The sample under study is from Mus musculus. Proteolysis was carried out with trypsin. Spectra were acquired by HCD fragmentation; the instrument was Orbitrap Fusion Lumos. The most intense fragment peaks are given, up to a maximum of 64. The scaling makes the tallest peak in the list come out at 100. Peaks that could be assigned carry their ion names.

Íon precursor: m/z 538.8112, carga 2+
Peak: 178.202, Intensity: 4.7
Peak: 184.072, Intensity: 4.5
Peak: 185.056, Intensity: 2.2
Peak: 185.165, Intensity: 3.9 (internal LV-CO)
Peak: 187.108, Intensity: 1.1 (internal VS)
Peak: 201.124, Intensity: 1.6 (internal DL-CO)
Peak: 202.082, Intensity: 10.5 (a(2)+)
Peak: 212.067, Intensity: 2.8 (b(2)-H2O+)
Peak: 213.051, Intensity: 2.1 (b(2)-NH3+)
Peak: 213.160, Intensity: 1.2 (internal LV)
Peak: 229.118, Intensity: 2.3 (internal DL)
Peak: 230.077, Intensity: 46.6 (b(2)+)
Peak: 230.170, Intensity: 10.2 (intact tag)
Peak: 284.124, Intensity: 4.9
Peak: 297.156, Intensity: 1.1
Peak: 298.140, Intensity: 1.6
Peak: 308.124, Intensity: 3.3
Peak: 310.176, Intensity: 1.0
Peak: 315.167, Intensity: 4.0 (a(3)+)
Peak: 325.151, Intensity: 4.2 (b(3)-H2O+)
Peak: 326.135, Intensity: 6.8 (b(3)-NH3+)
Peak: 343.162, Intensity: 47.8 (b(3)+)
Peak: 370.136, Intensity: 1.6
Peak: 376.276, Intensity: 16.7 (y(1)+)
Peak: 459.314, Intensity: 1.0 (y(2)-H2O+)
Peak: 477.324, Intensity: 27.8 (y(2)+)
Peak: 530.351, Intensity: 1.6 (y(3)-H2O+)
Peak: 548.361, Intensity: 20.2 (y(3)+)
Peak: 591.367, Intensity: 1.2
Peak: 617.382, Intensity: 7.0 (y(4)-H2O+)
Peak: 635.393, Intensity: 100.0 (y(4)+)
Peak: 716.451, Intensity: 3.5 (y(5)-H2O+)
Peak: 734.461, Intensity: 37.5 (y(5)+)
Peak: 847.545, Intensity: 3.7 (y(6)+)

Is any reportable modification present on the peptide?
Yes. Present: a TMT 6/10/11-plex tag on K8.

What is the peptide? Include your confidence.
NDLVSATK[TMT6plex] (near certain)